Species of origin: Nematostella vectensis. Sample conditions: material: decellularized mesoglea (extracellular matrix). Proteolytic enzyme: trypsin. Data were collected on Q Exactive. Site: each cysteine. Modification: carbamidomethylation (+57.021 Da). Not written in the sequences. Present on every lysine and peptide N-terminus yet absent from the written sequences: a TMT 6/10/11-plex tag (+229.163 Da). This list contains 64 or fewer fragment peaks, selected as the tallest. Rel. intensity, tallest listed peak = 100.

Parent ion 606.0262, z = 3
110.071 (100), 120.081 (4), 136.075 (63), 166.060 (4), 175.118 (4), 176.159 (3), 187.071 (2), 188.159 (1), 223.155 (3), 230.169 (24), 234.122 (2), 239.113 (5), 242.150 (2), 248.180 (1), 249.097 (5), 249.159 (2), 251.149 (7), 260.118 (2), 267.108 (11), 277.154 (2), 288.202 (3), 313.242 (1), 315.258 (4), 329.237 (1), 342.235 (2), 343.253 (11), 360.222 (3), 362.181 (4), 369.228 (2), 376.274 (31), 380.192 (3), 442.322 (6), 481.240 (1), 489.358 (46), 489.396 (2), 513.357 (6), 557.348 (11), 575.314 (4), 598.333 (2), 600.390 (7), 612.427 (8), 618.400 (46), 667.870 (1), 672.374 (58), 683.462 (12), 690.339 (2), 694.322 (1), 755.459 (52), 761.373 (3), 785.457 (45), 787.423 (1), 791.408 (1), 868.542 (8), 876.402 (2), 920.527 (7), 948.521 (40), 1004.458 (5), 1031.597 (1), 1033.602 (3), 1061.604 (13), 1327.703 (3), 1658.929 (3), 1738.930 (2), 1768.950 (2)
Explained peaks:
376.274	y1
489.358	y2
618.400	y3
755.459	y4
868.542	y5
1031.597	y6
343.253	b1
442.322	b2
557.348	b3
672.374	b4
785.457	b5
948.521	b6
1061.604	b7
1327.703	b9
600.390	y3-H2O
369.228	y4-H2O^2+
315.258	a1
920.527	a6
223.155	int. LH-CO
239.113	int. HE-CO
249.097	int. HE-H2O
249.159	int. LY-CO
251.149	int. LH
267.108	int. HE
277.154	int. LY
362.181	int. LHE-H2O
380.192	int. LHE
110.071	imm. H
136.075	imm. Y
230.169	cleaved tag
Rank 1: LVDDLYLHELK
Confidence: very high, 99%
Monoisotopic mass: 1815.0548 Da
Precursor error: +1.1 ppm
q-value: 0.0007
Measured neutral mass: 1815.057 Da